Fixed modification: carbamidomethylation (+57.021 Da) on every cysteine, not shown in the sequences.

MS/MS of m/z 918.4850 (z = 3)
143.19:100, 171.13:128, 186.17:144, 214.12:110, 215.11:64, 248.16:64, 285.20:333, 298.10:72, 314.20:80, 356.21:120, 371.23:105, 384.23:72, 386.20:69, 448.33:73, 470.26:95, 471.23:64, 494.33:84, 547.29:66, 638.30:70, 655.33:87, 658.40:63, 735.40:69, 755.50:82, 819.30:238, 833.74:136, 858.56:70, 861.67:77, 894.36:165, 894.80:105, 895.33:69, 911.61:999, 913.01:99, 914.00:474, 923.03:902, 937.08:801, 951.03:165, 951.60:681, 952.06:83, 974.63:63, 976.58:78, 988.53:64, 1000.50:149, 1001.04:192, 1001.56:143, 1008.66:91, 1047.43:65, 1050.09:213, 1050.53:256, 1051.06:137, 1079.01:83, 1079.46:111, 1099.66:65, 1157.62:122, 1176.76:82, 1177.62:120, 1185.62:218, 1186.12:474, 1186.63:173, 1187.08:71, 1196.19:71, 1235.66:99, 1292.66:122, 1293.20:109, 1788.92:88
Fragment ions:
248.16 y2
448.33 y4
547.29 y5
861.67 y8
1008.66 y9
894.36 y16++
951.03 y17++
1000.50 y18++
1050.09 y19++
1099.66 y20++
1185.62 y22++
1292.66 y24++
171.13 b2
285.20 b3
384.23 b4
655.33 b7
658.40 y6-H2O
1176.76 y22-H2O++
638.30 b7-NH3
356.21 a4
143.19 a2 or b3++
Rank 1: AVNVGDVVVITNGYTNEFKGEVSLTK
Chance of being right: 0.99
Intensity explained: 23%
Cleavages seen: 13 of 25
Source protein: Nucleic acid binding OB-fold tRNA/helicase-type (Nmar_0505, A9A1Y8)
Observed mass: 2752.433 Da
Order not shown by the fragments: A1-V2, G5-D6, T11-E17, K19-E21, S23-L24, T25-K26

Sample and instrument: Organism: Nitrosopumilus maritimus SCM1. The sample: strain: SCM1; material: whole cells; medium: trace metal clean medium with 1 mM ammonia. Peptides were produced with trypsin as the protease. Tandem mass spectra were obtained on Orbitrap Fusion. Expect fragment mass errors of up to 0.5 m/z.